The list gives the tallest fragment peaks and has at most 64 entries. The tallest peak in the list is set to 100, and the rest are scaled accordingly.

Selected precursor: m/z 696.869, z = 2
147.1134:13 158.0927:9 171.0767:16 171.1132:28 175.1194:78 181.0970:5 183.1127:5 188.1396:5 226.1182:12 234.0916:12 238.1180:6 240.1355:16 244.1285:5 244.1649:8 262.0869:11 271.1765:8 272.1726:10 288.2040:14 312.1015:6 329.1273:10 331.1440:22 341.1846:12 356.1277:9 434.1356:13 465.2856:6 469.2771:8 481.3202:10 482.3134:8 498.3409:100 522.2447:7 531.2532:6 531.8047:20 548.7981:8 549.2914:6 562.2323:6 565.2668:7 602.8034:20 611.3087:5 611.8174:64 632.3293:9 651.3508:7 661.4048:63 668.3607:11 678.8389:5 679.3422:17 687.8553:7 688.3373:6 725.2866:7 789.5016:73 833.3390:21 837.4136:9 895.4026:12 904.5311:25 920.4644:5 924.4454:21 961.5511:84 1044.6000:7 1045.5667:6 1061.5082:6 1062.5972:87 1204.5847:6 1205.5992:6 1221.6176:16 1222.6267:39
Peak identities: y(1) at 175.12; y(2) at 288.20; y(4) at 498.34; y(5) at 661.40; y(6) at 789.50; y(7) at 904.53; y(8) at 961.55; y(9) at 1062.60; y(9)^2+ at 531.80; y(10) at 1222.63; y(10)^2+ at 611.82; y(11)^2+ at 668.36; b(2) at 171.11; b(3) at 331.14; b(8) at 895.40; y(1)-NH3 at 158.09; y(2)-NH3 at 271.18; y(9)-NH3 at 1045.57; y(10)-NH3 at 1205.60; int(C(+57.02)T-CO) at 234.09; int(DK) at 244.13; int(C(+57.02)T) at 262.09; int(C(+57.02)TGD) at 434.14
Likeliest peptide: GLC(+57.02)TGDKYPILR
Match probability: 99%
Mods: carbamidomethylation on C3; Explained intensity: 68%; Cleavages seen: 10 of 11; Precursor neutral mass: 1391.723 Da; Stretches of unproven order: P9-I10

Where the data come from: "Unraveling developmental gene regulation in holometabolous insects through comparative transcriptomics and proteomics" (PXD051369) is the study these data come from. Sample species: Bombyx mori. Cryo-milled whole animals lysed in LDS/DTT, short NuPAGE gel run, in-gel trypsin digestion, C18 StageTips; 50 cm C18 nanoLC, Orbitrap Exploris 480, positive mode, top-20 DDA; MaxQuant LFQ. The sample: material: whole animal; time: pupa, day 3 post-pupation; stage: pupa. Protein cleavage by trypsin. Peptides were fragmented with HCD and the spectra were recorded on Orbitrap Exploris 480.